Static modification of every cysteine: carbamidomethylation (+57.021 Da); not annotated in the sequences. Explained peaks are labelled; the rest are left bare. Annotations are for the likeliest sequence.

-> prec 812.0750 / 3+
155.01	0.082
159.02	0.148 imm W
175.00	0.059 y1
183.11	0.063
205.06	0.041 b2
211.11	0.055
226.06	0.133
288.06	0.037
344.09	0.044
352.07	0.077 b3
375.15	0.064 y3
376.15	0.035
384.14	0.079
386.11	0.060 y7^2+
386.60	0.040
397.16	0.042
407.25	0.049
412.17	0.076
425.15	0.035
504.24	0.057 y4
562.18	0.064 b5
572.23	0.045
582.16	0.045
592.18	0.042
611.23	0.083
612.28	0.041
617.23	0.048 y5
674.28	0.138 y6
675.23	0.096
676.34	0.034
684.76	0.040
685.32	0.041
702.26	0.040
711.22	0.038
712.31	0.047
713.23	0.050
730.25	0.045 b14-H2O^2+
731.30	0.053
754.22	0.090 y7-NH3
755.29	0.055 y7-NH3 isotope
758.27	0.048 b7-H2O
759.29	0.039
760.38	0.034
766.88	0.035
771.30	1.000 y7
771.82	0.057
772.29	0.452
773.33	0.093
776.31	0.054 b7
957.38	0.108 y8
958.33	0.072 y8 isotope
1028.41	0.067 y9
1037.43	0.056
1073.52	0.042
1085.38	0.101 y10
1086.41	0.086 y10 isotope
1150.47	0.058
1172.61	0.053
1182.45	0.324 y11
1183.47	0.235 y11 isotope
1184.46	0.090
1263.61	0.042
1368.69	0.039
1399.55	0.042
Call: FGM(ox)PILTFIDTPGAWPGIEAER (high)
Modified residues: oxidation on M3
Chemical formula: C113H168N26O32S
Precursor mass error: -0.3 ppm
Intensity explained: 54%
Protein: Acetyl-coenzyme A carboxylase carboxyl transferase subunit alpha (accA, Q117H3)
Position in protein: 155-176
Observed mass: 2433.203 Da

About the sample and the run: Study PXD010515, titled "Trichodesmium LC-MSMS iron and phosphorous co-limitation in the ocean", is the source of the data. The sample is from Trichodesmium erythraeum IMS101. Experimental condition: strain: IMS101. Protease: trypsin. The measurements were made on Orbitrap Fusion. MS2 resolution: low (0.5 m/z tolerance).